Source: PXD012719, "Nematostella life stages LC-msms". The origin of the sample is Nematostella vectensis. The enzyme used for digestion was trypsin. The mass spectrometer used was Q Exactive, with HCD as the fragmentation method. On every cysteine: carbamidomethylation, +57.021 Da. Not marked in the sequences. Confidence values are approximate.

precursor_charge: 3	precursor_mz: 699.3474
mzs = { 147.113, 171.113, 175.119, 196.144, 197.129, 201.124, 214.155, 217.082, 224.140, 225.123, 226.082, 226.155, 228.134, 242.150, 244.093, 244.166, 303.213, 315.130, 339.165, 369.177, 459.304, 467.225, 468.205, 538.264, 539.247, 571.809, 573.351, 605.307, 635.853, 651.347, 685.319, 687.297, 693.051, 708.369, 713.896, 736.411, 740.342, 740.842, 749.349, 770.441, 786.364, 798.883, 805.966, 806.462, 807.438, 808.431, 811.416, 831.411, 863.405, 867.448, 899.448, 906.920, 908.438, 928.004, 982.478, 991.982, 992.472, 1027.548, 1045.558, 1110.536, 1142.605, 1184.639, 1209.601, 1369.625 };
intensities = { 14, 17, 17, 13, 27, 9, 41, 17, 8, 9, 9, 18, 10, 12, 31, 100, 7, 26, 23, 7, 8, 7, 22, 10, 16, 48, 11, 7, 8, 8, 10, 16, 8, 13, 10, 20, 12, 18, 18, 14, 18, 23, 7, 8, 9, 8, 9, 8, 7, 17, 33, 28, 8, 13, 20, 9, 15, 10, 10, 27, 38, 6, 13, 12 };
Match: unassigned
Measured neutral mass: 2095.020 Da